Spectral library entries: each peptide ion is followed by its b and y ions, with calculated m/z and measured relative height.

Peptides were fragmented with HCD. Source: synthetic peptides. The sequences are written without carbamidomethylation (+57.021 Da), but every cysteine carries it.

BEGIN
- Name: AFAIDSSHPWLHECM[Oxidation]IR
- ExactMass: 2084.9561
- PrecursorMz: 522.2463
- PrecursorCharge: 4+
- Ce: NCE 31
MZ	Rel. Int.	label
175.119	13	y1
219.113	73	b2
288.203	3	y2
290.150	14	b3
431.189	15	y6^2
465.553	6	y10^3
494.564	3	y11^3
523.575	13	y12^3
561.917	27	y13^3
580.771	4	y8^2
595.269	14	y4
599.612	33	y14^3
623.291	30	y15^3
629.297	81	y9^2
697.826	13	y10^2
724.312	21	y5
741.342	12	y11^2
784.858	32	y12^2
842.372	100	y13^2
861.371	17	y6
898.914	12	y14^2
974.455	12	y7
1160.534	3	y8
1257.587	23	y9
END

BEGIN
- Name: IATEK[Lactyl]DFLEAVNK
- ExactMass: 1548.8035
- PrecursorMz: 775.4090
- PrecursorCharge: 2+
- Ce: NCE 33
MZ	Rel. Int.	label
147.113	27	y1
185.128	64	b2
261.156	100	y2
286.176	19	b3
360.224	35	y3
415.219	3	b4
431.261	70	y4
560.304	48	y5
568.303	8	y9^2
615.335	3	b5
632.825	3	y10^2
673.388	42	y6
730.362	5	b6
820.456	43	y7
877.430	11	b7
935.483	72	y8
1135.599	65	y9
1264.642	24	y10
1365.690	30	y11
1436.727	15	y12
END

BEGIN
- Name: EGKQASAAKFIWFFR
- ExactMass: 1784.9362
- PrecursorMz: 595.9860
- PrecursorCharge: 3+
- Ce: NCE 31
MZ	Rel. Int.	label
175.119	19	y1
301.151	4	b6^2
315.166	3	b3
322.187	8	y2
372.188	5	b8^2
384.713	3	y5^2
436.235	3	b9^2
443.225	6	b4
469.256	28	y3
509.769	9	b10^2
514.262	4	b5
522.295	12	y7^2
557.813	9	y8^2
566.311	5	b11^2
593.332	5	y9^2
601.294	3	b6
636.848	16	y10^2
655.335	100	y4
672.367	26	y11^2
736.396	24	y12^2
743.368	9	b8
768.419	60	y5
800.443	6	y13^2
871.463	6	b9
915.488	64	y6
1043.583	9	y7
1114.620	3	y8
1272.689	3	y10
END